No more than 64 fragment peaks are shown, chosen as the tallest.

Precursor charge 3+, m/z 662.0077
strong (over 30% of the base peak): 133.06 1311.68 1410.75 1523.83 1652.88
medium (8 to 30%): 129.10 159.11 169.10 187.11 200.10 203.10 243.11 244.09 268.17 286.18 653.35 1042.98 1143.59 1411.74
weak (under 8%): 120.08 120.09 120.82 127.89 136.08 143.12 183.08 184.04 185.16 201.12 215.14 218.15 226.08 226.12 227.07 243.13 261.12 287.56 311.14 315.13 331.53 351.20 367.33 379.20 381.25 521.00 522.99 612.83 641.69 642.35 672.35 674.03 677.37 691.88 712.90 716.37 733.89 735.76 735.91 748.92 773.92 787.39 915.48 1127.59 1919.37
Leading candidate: SVKEDLDKVEPAVIEAQN
Match probability: 0.99
Runners-up: none in contention
Formula: C85H142N22O32
Calculated mass: 1983.0161 Da
Intensity explained: 59%
Backbone bonds with an ion: 11 of 17
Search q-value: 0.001
Organism: Homo sapiens
Neutral mass: 1983.001 Da
Peaks accounted for: 133.06: y1, 159.11: a2, 169.10: b2-H2O, 187.11: b2, 200.10: internal AQ, 215.14: internal IE-CO, 243.11: y2-H2O, 243.13: internal IE, 244.09: y2-NH3, 261.12: y2, 268.17: internal PAV, 315.13: y3-NH3, 381.25: internal PAVI, 672.35: b6, 787.39: b7, 915.48: b8, 1143.59: b10, 1311.68: b12, 1410.75: b13, 1523.83: b14, 1652.88: b15

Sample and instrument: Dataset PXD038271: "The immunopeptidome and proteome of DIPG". The material is from Homo sapiens. Recorded for this sample: strain: SU-DIPG35; material: cultured cells; health: diffuse intrinsic pontine glioma; medium: tumor stem medium; extract: HLA-A2 peptide pull-down (BB7.2); method: Q Exactive Plus, nanoLC-MS/MS DDA. A protease was not used on the sample before the peptides were measured.